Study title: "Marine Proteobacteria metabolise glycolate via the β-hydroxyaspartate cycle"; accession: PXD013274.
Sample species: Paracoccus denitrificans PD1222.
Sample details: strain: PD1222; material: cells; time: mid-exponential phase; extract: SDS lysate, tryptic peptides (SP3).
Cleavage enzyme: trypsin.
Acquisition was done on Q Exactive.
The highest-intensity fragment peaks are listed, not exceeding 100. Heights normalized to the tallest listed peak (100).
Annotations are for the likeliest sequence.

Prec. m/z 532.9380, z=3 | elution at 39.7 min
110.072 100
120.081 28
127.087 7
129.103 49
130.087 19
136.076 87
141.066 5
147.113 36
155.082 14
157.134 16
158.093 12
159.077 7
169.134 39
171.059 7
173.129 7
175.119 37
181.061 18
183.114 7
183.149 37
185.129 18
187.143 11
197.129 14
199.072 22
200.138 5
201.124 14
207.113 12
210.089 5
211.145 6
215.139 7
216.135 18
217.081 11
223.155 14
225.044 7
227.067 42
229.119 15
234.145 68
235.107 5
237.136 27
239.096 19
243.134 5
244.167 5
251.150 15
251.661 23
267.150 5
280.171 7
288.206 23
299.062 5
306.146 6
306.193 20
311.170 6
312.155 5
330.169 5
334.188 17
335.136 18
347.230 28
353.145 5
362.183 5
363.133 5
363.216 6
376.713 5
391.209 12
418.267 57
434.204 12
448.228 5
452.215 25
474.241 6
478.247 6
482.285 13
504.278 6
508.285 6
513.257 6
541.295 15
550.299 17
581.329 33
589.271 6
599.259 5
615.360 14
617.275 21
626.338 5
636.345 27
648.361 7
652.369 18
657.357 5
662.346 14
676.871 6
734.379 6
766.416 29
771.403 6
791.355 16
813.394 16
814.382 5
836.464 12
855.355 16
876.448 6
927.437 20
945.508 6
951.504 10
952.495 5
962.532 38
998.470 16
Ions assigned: 147.113: y1 | 234.145: y2 | 347.230: y3 | 418.267: y4 | 581.329: y5 | 652.369: y6 | 766.416: y7 | 962.532: y9 | 550.299: y10++ | 648.361: y12++ | 676.871: y13++ | 734.379: y14++ | 129.103: y1-H2O | 130.087: y1-NH3 | 216.135: y2-H2O | 201.124: y4-NH3++ | 945.508: y9-NH3 | 541.295: y10-H2O++ | 227.067: b2-H2O | 617.275: b6-H2O | 813.394: b8-H2O | 927.437: b9-H2O | 998.470: b10-H2O | 217.081: a2 | 127.087: int. GP-CO | 155.082: int. GP | 157.134: int. AL-CO | 169.134: int. PV-CO | 185.129: int. AL | 197.129: int. PV | 207.113: int. AY-CO | 235.107: int. AY | 237.136: int. VH | 306.146: int. AYA | 311.170: int. PVN | 334.188: int. PVH | 391.209: int. GPVH | 448.228: int. HPVN | 110.072: imm. H | 136.076: imm. Y
Best candidate: EDGPVHPVNAYALSK 99%
Precursor error: -1.4 ppm; Bonds covered: 12 of 14; Protein match: NAD-dependent epimerase/dehydratase (Pden_3553, A1B7X9); Protein positions: 124-138; Protein's organism: Paracoccus denitrificans; Precursor neutral mass: 1595.792 Da; Residues whose order the peaks leave open: P4-V5, P7-V8